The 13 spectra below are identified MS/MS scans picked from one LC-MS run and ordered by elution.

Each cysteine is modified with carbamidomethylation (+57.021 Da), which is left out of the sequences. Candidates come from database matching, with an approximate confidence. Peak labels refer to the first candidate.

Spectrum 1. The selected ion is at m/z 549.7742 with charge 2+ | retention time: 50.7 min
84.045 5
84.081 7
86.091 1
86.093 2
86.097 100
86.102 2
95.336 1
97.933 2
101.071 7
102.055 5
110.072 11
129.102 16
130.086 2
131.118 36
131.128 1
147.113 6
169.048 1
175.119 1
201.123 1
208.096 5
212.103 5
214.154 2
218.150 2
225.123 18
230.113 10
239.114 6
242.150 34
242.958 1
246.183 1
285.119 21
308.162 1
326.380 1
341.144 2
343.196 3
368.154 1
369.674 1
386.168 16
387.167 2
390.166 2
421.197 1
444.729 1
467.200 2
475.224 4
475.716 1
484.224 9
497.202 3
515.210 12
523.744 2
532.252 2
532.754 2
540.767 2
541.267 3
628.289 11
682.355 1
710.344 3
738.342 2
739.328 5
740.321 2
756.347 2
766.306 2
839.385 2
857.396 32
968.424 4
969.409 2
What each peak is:
- y2 +HE, 285.119
- y3 +T, 386.168
- y4 +E, 515.210
- y5 +I, 628.289
- y6 +Q, 756.347
- y7 +T, 857.396
- b2 +LQ, 242.150
- b3 +T, 343.196
- y3-H2O, 368.154
- y4-H2O, 497.202
- y6-H2O, 738.342
- y6-NH3, 739.328
- y6-H2O^2, 369.674
- y7-H2O, 839.385
- y8-NH3, 968.424
- y8-H2O^2, 484.224
- b2-NH3, 225.123
- a2, 214.154
- parent-H2O^2, 540.767
- parent-NH3^2, 541.267
- internal-QT-H2O, 212.103
- internal-QT, 230.113
- internal-TH, 239.114
- imm(E-H2O), 84.045
- imm(L/I), 86.097
- imm(Q), 101.071
- imm(E), 102.055
- imm(H), 110.072
Peptide call: LQTQIETHE
Est. probability: 0.99

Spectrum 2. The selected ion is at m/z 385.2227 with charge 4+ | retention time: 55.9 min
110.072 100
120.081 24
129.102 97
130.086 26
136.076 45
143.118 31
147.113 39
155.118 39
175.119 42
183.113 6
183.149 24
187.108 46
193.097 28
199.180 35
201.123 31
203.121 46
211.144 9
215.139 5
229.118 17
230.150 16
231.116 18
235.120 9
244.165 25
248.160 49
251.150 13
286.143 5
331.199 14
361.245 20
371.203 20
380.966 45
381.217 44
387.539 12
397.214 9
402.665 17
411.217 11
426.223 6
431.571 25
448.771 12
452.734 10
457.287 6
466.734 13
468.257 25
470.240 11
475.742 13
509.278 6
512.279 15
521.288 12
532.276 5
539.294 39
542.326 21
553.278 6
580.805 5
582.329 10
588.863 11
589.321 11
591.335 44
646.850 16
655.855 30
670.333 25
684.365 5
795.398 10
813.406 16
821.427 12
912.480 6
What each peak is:
- y1 +K, 147.113
- y2 +T, 248.160
- y3 +L, 361.245
- y7^2, 448.771
- y10^2 +GLD, 591.335
- y11^2 +E, 655.855
- b10^2, 589.321
- y1-H2O, 129.102
- y1-NH3, 130.086
- y2-H2O, 230.150
- y10-H2O^2, 582.329
- y11-H2O^2, 646.850
- b2-NH3, 211.144
- b9-NH3^2, 512.279
- b10-NH3^2, 580.805
- parent-NH3^4, 380.966
- imm(H), 110.072
- parent-NH3^4 13C, 381.217
Peptide call: KVEGLDRLEHLTK
Est. probability: 0.99

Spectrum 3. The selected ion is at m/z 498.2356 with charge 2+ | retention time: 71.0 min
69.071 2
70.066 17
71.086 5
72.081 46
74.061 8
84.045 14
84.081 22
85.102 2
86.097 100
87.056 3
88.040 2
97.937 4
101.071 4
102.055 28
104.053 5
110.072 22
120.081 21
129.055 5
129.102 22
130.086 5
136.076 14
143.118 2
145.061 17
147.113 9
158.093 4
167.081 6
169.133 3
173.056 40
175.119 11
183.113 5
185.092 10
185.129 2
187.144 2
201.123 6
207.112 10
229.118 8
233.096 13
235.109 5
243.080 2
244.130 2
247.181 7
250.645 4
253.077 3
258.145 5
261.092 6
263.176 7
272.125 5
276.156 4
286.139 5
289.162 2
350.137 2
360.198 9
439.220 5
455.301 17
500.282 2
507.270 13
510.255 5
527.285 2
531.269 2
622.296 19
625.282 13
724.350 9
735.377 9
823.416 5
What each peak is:
- y1 +R, 175.119
- y2 +N, 289.162
- y3 +A, 360.198
- y4 +F, 507.270
- y5 +D, 622.296
- y6 +I, 735.377
- b2 +EM, 261.092
- y1-NH3, 158.093
- b2-H2O, 243.080
- a1, 102.055
- a2, 233.096
- imm(E-H2O), 84.045
- imm(L/I), 86.097
- imm(N), 87.056
- imm(D), 88.040
- imm(M), 104.053
- imm(F), 120.081
Peptide call: EMIDFANR
Est. probability: 0.99

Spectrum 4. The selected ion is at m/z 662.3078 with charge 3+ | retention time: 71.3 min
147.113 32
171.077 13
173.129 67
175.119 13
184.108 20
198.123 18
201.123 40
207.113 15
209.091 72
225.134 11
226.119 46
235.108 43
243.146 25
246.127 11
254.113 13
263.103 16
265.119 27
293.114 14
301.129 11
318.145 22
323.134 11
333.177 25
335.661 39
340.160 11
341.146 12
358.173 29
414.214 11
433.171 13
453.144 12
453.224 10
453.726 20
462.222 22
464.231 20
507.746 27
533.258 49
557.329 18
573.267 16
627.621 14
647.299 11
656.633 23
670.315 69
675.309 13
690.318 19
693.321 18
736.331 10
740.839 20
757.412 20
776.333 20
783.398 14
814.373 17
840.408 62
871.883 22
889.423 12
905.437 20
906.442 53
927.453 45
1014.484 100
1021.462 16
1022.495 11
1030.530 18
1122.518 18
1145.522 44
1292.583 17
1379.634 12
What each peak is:
- y1 +K, 147.113
- y3 +GE, 333.177
- y4 +E, 462.222
- y5 +A, 533.258
- y6 +H, 670.315
- y6^2, 335.661
- y7 +I, 783.398
- y9 +SG, 927.453
- y9^2, 464.231
- y10 +S, 1014.484
- y10^2, 507.746
- y11 +M, 1145.522
- y11^2, 573.267
- y12 +F, 1292.583
- y13 +S, 1379.634
- y13^2, 690.318
- y14^2 +T, 740.839
- y15^2 +F, 814.373
- y16^2 +D, 871.883
- b2 +NK, 243.146
- b3 +D, 358.173
- b6 +FTS, 693.321
- b2-H2O, 225.134
- b2-NH3, 226.119
- b3-H2O, 340.160
- b3-NH3, 341.146
- b3-NH3^2, 171.077
- b6-H2O, 675.309
- parent-NH3^3, 656.633
- internal-SF-CO, 207.113
- internal-SF, 235.108
- internal-DF, 263.103
Peptide call: NKDFTSFMSSGIHAEGEK
Est. probability: 0.99

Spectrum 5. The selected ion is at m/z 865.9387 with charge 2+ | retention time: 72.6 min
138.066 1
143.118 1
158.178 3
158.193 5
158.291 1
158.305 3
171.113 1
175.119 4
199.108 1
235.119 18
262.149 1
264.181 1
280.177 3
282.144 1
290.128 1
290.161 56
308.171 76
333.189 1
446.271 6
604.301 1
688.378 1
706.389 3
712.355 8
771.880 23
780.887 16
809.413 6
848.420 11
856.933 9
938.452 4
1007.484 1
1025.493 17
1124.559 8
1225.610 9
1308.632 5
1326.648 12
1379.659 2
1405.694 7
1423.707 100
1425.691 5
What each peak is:
- y1 +R, 175.119
- y2 +S, 262.149
- y3 +A, 333.189
- y4 +L, 446.271
- y7 +SFE, 809.413
- y8 +E, 938.452
- y9 +S, 1025.493
- y10 +V, 1124.559
- y11 +T, 1225.610
- y12 +T, 1326.648
- y13 +P, 1423.707
- y13^2, 712.355
- y14^2 +H, 780.887
- b2 +GI, 171.113
- b3 +H, 308.171
- b7, 706.389
- y9-H2O, 1007.484
- y11-H2O^2, 604.301
- y12-H2O, 1308.632
- y13-H2O, 1405.694
- y14-H2O^2, 771.880
- b3-H2O, 290.161
- b7-H2O, 688.378
- a2, 143.118
- a3, 280.177
- parent-H2O^2, 856.933
- internal-PT, 199.108
- internal-HP, 235.119
Peptide call: GIHPTTVSESFELASR
Est. probability: 0.99

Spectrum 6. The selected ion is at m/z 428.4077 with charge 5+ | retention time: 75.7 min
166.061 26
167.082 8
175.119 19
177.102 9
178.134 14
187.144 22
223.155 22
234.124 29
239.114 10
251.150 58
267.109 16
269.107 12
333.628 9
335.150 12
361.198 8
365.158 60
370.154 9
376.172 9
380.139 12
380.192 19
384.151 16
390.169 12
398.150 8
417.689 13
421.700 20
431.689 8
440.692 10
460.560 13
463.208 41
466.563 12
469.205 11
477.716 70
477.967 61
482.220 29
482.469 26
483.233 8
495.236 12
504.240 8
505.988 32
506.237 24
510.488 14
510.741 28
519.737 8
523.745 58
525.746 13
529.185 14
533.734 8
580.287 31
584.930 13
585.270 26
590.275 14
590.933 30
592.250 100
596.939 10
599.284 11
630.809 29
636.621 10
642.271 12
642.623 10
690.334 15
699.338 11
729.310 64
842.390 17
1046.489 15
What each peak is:
- y1 +R, 175.119
- y2 +C, 335.150
- y3 +Q, 463.208
- y4 +E, 592.250
- y5 +H, 729.310
- y5^2, 365.158
- y6 +L, 842.390
- y6^2, 421.700
- y7^2 +F, 495.236
- y8 +G, 1046.489
- y8^2, 523.745
- y9^2 +L, 580.287
- y10^2 +T, 630.809
- y11^2 +H, 699.338
- y11^3, 466.563
- y14^3 +EMM, 596.939
- y15^3 +H, 642.623
- y11-H2O^2, 690.334
- internal-MHT, 370.154
- internal-HEM-H2O, 380.139
- internal-LHE, 380.192
- internal-HEM, 398.150
Peptide call: VLHEMMHTLGFLHEQCR
Est. probability: 0.99

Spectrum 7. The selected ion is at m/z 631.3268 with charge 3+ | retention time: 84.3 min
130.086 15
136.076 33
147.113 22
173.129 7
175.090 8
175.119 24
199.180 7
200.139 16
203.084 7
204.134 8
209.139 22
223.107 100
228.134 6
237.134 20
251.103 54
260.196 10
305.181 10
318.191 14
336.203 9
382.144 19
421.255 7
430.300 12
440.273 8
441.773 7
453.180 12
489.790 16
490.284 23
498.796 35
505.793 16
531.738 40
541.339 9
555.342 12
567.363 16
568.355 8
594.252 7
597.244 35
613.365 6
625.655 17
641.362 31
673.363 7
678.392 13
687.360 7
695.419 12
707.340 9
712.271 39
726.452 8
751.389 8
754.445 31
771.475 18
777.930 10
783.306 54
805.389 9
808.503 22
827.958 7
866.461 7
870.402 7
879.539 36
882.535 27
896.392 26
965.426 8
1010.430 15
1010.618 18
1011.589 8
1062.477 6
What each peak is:
- y1 +R, 175.119
- y4 +FCD, 597.244
- y5 +D, 712.271
- y6 +A, 783.306
- y7 +L, 896.392
- y8 +N, 1010.430
- b5, 641.362
- b6 +L, 754.445
- b7 +K, 882.535
- b7^2, 441.773
- b8^2 +N, 498.796
- b9^2 +L, 555.342
- b8-H2O^2, 489.790
- b8-NH3^2, 490.284
- a2, 199.180
- a5, 613.365
- a6, 726.452
- parent-NH3^3, 625.655
Peptide call: LIREELKNLADFCDR
Est. probability: 0.99

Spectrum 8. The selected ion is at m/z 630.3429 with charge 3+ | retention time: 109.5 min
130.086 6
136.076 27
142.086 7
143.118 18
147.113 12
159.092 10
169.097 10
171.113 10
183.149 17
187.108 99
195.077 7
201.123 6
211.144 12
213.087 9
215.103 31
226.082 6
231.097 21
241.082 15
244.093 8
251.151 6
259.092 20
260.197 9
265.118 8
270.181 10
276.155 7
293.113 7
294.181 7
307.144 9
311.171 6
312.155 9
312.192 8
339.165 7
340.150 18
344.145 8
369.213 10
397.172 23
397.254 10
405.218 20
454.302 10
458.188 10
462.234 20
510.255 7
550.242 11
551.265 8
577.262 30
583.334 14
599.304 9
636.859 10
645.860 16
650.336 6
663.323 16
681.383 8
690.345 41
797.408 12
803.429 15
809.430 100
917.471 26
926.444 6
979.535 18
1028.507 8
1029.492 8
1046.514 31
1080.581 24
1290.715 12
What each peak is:
- y1 +K, 147.113
- y2 +L, 260.197
- y3 +H, 397.254
- y4 +W, 583.334
- y6^2 +PE, 405.218
- y8 +GI, 979.535
- y11 +PLT, 1290.715
- y11^2, 645.860
- y12^2 +A, 681.383
- b2 +EE, 259.092
- b6, 599.304
- b8 +PL, 809.430
- b11 +TGI, 1080.581
- y1-NH3, 130.086
- y11-H2O^2, 636.859
- b2-H2O, 241.082
- b3-H2O, 340.150
- b4-H2O, 397.172
- b5-H2O, 510.255
- a2, 231.097
- internal-VGI, 270.181
- internal-PLT-H2O, 294.181
- internal-PLT, 312.192
- internal-PLTG, 369.213
- internal-PEWH, 550.242
- internal-PEWHL, 663.323
- imm(W), 159.092
Peptide call: EEVGIAPLTGIPEWHLK
Est. probability: 0.99

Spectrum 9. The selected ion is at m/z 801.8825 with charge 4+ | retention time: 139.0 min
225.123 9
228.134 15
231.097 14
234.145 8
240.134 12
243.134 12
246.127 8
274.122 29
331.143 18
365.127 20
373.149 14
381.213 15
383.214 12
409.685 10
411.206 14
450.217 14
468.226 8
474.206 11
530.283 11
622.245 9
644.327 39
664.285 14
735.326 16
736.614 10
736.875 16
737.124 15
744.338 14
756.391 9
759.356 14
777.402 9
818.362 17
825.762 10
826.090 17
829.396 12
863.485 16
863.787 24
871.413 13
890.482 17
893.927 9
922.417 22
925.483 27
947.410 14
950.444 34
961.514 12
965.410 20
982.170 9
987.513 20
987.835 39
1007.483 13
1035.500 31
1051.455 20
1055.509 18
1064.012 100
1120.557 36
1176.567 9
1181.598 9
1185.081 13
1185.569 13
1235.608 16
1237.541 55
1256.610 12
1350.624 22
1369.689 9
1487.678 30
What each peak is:
- y3 +AHR, 383.214
- y4 +F, 530.283
- y5 +N, 644.327
- y6 +D, 759.356
- y7 +Y, 922.417
- y8 +E, 1051.455
- y9 +W, 1237.541
- y10 +I, 1350.624
- y11 +H, 1487.678
- y11^2, 744.338
- y13^2 +AV, 829.396
- y15^2 +NQ, 950.444
- y17^2 +GL, 1035.500
- y18^2 +G, 1064.012
- y19^2 +L, 1120.557
- y20^2 +E, 1185.081
- y21^2 +T, 1235.608
- b2 +LC, 274.122
- b3 +G, 331.143
- b5 +FW, 664.285
- b6 +A, 735.326
- b8 +TE, 965.410
- y18-NH3^2, 1055.509
- y20-NH3^2, 1176.567
- b7-H2O, 818.362
- b8-H2O, 947.410
- a2, 246.127
- internal-EL-H2O, 225.123
- internal-LN, 228.134
- internal-TE, 231.097
- internal-EL, 243.134
- internal-CGF, 365.127
Peptide call: LCGFWATELGGLNQAVHIWEYDNFAHR
Est. probability: 0.99

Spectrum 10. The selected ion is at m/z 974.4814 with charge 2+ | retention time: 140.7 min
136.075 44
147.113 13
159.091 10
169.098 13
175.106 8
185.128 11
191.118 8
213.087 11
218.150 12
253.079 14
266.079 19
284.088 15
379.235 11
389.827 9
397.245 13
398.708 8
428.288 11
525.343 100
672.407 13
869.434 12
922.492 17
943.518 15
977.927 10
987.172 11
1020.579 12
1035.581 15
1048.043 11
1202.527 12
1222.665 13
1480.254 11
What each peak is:
- y1 +K, 147.113
- y2 +A, 218.150
- y4 +PL, 428.288
- y5 +P, 525.343
- y6 +F, 672.407
- y8 +SY, 922.492
- y9 +L, 1035.581
- a2, 191.118
- internal-LA, 185.128
- internal-PPLA, 379.235
- imm(Y), 136.075
- imm(W), 159.091
Peptide call: FAETDYWLSYFPPLAK
Est. probability: 0.90

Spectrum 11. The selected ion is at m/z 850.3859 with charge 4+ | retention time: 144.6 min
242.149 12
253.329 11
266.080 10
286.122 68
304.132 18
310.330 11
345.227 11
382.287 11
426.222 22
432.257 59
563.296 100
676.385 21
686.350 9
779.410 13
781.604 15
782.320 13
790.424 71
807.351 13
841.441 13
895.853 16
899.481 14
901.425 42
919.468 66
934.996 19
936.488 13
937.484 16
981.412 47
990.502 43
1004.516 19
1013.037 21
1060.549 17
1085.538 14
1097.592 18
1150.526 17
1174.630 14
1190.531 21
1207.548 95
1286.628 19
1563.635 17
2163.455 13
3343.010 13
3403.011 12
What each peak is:
- y3 +AVR, 345.227
- y4 +S, 432.257
- y5 +M, 563.296
- y6 +L, 676.385
- y7 +N, 790.424
- y8 +E, 919.468
- y9 +A, 990.502
- y10 +C, 1150.526
- y11 +G, 1207.548
- b3 +ATM, 304.132
- y11-NH3, 1190.531
- b3-H2O, 286.122
- b18-H2O^2, 981.412
- internal-IGA, 242.149
Peptide call: ATMIGAQEMDEDREATETLVGCAENLMSAVR
Est. probability: 0.90

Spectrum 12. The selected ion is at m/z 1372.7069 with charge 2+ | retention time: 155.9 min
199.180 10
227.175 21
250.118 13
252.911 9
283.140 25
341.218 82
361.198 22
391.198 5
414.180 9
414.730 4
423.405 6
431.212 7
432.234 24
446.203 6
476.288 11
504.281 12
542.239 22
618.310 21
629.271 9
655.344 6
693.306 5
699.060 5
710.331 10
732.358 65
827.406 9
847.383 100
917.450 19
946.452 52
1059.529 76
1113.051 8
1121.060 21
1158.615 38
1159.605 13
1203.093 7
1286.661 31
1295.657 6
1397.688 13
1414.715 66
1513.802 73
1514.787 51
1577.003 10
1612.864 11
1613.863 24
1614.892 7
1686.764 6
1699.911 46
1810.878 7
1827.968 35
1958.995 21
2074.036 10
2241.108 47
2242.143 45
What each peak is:
- y2 +WR, 361.198
- y3 +A, 432.234
- y4 +W, 618.310
- y5 +N, 732.358
- y6 +D, 847.383
- y7 +V, 946.452
- y8 +L, 1059.529
- y9 +V, 1158.615
- y10 +Q, 1286.661
- y11 +Q, 1414.715
- y12 +V, 1513.802
- y13 +V, 1612.864
- y14 +S, 1699.911
- y15 +Q, 1827.968
- y16 +M, 1958.995
- y19 +PAN, 2241.108
- y19^2, 1121.060
- b2 +LI, 227.175
- b3 +N, 341.218
- b4 +Y, 504.281
- b8, 917.450
- y11-NH3, 1397.688
- b6-NH3, 655.344
- a2, 199.180
- a4, 476.288
- internal-PAN, 283.140
- internal-INY, 391.198
- internal-PANM, 414.180
- internal-NYPA, 446.203
- internal-PANMQ, 542.239
- internal-PANMQS, 629.271
Peptide call: LINYPANMQSVVQQVLVDNWAWR
Est. probability: 0.99

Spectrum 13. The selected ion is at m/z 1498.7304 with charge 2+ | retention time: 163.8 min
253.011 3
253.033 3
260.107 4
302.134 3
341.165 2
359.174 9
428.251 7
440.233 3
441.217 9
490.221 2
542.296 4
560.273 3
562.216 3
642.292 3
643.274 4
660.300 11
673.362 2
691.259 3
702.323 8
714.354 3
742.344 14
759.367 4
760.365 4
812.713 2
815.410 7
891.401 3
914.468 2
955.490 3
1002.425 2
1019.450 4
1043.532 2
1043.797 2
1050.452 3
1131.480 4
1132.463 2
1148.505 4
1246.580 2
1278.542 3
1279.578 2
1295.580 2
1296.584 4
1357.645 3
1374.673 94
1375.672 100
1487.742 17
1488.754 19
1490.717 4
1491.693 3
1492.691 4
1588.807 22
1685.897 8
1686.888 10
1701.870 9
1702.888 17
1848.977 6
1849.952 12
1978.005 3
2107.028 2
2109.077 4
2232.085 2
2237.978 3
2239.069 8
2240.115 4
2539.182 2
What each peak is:
- y4, 428.251
- y5 +N, 542.296
- y6 +C, 702.323
- y7 +L, 815.410
- y8 +V, 914.468
- y9 +E, 1043.532
- y12 +PAY, 1374.673
- y13 +I, 1487.742
- y14 +T, 1588.807
- y15 +L, 1701.870
- y16 +F, 1848.977
- y17 +E, 1978.005
- y18 +E, 2107.028
- y22, 2539.182
- b2 +QM, 260.107
- b3 +V, 359.174
- b6 +VSD, 660.300
- b7 +V, 759.367
- b9 +ME, 1019.450
- b10 +E, 1148.505
- b11 +F, 1295.580
- y12-NH3, 1357.645
- b3-H2O, 341.165
- b4-H2O, 440.233
- b4-NH3, 441.217
- b6-H2O, 642.292
- b6-NH3, 643.274
- b7-NH3, 742.344
- b9-NH3, 1002.425
- b10-NH3, 1131.480
- b11-NH3, 1278.542
- b13-H2O, 1491.693
- b13-NH3, 1492.691
- internal-VSD, 302.134
- internal-PAYEV, 560.273
- y12 13C, 1375.672
- y13 13C, 1488.754
Peptide call: QMVVSDVMEEFLTIPAYEVLCNPSPK
Est. probability: 0.99

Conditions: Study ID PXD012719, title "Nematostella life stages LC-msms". In terms of species, the sample is from Nematostella vectensis. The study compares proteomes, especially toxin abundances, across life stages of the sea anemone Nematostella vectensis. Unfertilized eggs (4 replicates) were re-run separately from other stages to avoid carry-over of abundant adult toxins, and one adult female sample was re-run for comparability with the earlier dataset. Enzymatic digestion was performed using trypsin. Run on Q Exactive, fragmented with HCD.